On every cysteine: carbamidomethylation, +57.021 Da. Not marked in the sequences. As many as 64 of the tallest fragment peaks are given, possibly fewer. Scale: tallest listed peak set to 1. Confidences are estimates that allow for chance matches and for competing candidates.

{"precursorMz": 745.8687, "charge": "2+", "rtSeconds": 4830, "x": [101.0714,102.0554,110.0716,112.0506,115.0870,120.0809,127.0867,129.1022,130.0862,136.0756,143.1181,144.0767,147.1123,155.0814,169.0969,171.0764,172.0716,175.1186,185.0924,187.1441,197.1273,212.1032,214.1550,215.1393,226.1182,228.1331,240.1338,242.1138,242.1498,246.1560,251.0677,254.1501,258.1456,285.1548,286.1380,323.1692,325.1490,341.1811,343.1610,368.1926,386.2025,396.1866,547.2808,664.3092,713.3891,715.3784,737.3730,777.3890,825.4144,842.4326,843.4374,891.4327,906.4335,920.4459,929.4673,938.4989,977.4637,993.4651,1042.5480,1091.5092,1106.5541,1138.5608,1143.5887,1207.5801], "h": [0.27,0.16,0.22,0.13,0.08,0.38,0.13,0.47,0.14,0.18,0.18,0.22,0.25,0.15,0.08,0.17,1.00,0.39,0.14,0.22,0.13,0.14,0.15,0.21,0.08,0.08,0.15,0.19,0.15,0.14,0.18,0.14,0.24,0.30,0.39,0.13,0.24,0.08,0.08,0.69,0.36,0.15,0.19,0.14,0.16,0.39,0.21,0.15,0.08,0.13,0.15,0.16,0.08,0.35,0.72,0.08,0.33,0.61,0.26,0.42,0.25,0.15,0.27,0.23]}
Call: GDIINGPEFTAEAR with an M+1 precursor
Est. probability: 90%
Close rivals: nothing close
Modifications: none
Formula: C64H100N18O23
Explained intensity: 20%
Bond coverage: 7 of 13
Precursor neutral mass: 1489.723 Da (M+1 peak)
Residues whose order the peaks leave open: G1-I3, P7-F9, T10-E12
Peak identities: 102.0554 imm(E); 120.0809 imm(F); 175.1186 y1; 246.1560 y2; 258.1456 a3; 286.1380 b3; 547.2808 y5; 920.4459 y8; 977.4637 y9; 1091.5092 y10

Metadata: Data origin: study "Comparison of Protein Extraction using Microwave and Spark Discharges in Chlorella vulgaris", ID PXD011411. Source organism: Chlorella vulgaris. The study compares protein extraction from the green alga Chlorella vulgaris by classical microwave treatment and by a self-developed spark discharge (plasma), and looks at protein modifications to judge which method is gentler. Proteins were recovered from the supernatant and the pellet, processed either directly after treatment or after 2 h incubation on ice. Digestion protease: trypsin. Data were collected with HCD fragmentation on Q Exactive.